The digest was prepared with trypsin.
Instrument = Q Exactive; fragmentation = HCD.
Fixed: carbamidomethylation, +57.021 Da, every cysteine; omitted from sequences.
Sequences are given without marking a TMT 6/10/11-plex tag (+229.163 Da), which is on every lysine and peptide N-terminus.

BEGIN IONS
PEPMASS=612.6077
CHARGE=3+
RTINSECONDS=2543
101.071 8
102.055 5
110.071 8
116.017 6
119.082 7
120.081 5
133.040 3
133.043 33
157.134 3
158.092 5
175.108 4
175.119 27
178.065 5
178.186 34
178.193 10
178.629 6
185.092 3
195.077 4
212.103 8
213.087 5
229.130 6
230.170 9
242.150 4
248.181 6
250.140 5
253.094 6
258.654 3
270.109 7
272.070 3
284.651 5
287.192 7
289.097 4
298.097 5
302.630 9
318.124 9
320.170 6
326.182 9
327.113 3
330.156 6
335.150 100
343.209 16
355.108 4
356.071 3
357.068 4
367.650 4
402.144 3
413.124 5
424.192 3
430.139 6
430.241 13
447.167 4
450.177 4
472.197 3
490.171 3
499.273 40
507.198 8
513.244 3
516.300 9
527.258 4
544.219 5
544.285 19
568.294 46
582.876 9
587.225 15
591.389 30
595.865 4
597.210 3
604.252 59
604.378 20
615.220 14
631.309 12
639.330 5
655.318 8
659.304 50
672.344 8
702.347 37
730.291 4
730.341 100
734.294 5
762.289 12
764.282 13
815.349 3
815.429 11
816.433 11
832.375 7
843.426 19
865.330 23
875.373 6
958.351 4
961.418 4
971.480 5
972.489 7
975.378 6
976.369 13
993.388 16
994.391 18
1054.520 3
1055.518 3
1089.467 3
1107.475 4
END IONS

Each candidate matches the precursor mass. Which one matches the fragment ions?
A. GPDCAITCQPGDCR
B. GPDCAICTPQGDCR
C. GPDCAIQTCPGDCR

Answer: C
Number of matched b and y ions: 12 for A, 10 for B and 15 for C.

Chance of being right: 99%
Peak identities: y1 175.119, y2 335.150, y3 450.177, y4 507.198, y5 604.252, y5^2 302.630, y6 764.282, y7 865.330, y8 993.388, b1 287.192, b3 499.273, b4 659.304, b5 730.341, b6 843.426, b7 971.480, y1-17 158.092, y2-17 318.124, y4-17 490.171, y5-17 587.225, y8-18 975.378, y8-17 976.369, b8-18 1054.520, a4 631.309, a5 702.347, a6 815.429, internal PD-28 185.092, internal PD 213.087, internal IQ 242.150, internal PGD 270.109, internal CPGD 430.139, imm(Q) 101.071, imm(C(cam)) 133.043, tag ion 230.170, a6 13C 816.433, y8 13C 994.391, b8-18 13C 1055.518